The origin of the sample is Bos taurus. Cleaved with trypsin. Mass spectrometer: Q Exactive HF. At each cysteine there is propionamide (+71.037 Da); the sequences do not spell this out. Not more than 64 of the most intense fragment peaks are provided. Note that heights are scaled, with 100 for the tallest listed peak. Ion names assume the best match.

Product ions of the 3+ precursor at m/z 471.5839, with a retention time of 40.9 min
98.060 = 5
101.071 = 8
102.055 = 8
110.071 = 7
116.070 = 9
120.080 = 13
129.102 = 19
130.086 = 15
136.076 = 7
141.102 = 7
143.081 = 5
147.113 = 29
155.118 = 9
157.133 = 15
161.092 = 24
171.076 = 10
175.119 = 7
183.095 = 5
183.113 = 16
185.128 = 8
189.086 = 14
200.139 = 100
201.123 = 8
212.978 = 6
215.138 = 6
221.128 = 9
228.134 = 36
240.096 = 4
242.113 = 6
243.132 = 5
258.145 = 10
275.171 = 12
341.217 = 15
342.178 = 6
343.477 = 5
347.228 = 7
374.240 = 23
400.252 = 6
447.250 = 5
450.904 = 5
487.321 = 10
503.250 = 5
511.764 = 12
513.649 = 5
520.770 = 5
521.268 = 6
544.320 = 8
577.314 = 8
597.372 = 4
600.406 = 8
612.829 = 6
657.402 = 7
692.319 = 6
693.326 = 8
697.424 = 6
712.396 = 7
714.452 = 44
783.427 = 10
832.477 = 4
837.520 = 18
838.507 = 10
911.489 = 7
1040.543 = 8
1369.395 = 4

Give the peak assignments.
y1 +K (147.113) | y3 +SI (347.228) | y5 +HL (597.372) | y6 +D (712.396) | y7 +A (783.427) | y8 +Q (911.489) | y9 +E (1040.543) | y9 2+ (520.770) | y10 2+ +L (577.314) | y11 2+ +A (612.829) | b2 +TS (189.086) | y1-H2O (129.102) | y1-NH3 (130.086) | y8-H2O 2+ (447.250) | y9-H2O 2+ (511.764) | b2-H2O (171.076) | b3-H2O (242.113) | a2 (161.092) | immonium Q (101.071) | immonium E (102.055) | immonium H (110.071) | y9 2+ M+1 (521.268)

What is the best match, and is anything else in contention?
TSALEQADHLSIK
Reliability: very strong
Further peaks fit a co-eluting peptide: NINLIVQK [z=2] - b2 (228.134) | y2 (275.171) | b3 (342.178) | y3 (374.240) | y4 (487.321) | y5 (600.406) | y6 (714.452)